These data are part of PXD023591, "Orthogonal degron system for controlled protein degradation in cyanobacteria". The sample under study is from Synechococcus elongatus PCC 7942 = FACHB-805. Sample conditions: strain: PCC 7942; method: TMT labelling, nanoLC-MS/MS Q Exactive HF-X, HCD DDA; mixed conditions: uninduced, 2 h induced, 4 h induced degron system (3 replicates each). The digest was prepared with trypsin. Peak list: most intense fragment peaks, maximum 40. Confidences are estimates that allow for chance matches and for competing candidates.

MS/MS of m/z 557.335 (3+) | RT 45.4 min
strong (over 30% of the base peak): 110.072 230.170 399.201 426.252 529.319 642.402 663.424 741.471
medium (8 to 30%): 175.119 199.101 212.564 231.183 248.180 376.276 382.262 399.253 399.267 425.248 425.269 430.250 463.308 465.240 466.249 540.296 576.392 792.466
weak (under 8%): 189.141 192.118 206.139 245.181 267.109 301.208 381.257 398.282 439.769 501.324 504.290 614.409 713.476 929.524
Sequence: [+229.1629]-AEVLVHESLSK[+229.1629] (high)
Molecular formula: C69[13C]8H130N16[15N]2O22
Share of listed intensity explained: 50%
Cleavages seen: 10 of 10
Measured neutral mass: 1668.983 Da
Order not shown by the fragments: none
Peak annotations:
110.072,H immonium
230.170,whole tag
267.109,int. HE
301.208,b1
376.276,y1
430.250,b2
439.769,b6(2+)
463.308,y2
501.324,a3
504.290,b7(2+)
529.319,b3
576.392,y3
614.409,a4
642.402,b4
663.424,y4
713.476,a5
741.471,b5
792.466,y5
929.524,y6